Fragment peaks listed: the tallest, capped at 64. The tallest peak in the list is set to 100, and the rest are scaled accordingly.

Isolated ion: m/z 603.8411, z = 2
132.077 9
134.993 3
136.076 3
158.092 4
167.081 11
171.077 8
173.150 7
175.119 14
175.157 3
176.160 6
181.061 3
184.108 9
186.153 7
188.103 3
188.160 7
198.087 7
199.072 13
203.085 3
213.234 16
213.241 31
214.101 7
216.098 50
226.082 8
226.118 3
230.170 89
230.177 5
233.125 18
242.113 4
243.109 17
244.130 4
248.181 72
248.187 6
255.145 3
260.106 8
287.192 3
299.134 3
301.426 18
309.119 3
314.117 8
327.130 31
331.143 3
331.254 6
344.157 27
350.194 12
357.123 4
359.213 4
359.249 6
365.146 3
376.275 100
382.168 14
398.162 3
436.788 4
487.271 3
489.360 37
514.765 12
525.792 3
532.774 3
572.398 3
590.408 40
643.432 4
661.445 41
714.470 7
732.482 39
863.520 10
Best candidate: TNQMAATIK[TMT6plex]
Confidence: 99%
Mods: a TMT 6/10/11-plex tag on K9
Calculated mass: 1205.6641 Da
Share of listed intensity explained: 60%
Backbone bonds with an ion: 7 of 8
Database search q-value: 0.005
From protein: Protein RUFY3 (Rufy3, Q9D394)
Location: 433-441
Species: Mus musculus
Identified fragments: y1 (376.275), y2 (489.360), y3 (590.408), y4 (661.445), y5 (732.482), y6 (863.520), b2 (216.098), b3 (344.157), y1-NH3 (359.249), y3-H2O (572.398), y4-H2O (643.432), y5-H2O (714.470), b2-H2O (198.087), b2-NH3 (199.072), b3-NH3 (327.130), a2 (188.103), int. MA (203.085), int. AAT-H2O (226.118), int. NQ (243.109), int. AAT (244.130), int. QM (260.106), int. QMA (331.143), cleaved tag (230.170)

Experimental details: The sample was obtained from Mus musculus. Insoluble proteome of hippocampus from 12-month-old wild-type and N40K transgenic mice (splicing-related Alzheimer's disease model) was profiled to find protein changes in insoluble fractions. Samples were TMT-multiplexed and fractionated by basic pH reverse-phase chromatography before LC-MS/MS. Sample details: run type: fraction series; material: hippocampus; time: 12 months of age; extract: RIPA-insoluble fraction (8 M urea, 2% SDS); tmt mix: wild type and N40K transgenic; fraction: 33. Enzyme: trypsin. Fragmentation: HCD; instrument: Q Exactive HF.